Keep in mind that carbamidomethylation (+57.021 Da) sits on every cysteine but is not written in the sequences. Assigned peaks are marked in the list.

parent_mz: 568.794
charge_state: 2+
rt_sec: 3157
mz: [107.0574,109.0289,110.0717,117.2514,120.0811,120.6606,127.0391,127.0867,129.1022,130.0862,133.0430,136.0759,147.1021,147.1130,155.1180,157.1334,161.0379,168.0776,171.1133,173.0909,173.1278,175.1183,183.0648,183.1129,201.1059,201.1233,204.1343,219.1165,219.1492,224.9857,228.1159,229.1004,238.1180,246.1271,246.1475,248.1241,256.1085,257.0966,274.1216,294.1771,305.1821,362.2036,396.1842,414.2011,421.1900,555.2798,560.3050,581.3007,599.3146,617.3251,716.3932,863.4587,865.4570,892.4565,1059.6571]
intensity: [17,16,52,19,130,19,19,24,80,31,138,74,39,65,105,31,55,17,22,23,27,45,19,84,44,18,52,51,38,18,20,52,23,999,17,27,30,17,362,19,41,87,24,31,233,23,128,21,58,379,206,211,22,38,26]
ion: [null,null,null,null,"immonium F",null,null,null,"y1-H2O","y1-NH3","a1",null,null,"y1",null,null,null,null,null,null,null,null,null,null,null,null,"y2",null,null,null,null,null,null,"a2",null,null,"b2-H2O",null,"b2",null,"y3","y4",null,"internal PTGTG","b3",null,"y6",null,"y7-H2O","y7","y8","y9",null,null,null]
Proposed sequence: CLFVGPTGTGK
How sure: confident
Formula: C50H81N13O15S; Monoisotopic mass: 1135.5696 Da; Explained intensity: 73%; Cleavages seen: 8 of 10; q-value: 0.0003; Peptide ends: one end was not made by the enzyme; Order not shown by the fragments: C1-L2, P6-T7

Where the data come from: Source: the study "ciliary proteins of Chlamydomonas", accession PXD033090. organism=Chlamydomonas reinhardtii. The sample: strain: 21gr (CC-1690, mt+); genotype: wild type; material: cilia. The proteins underwent trypsin digestion. Spectra were acquired by HCD fragmentation; the instrument was Q Exactive HF.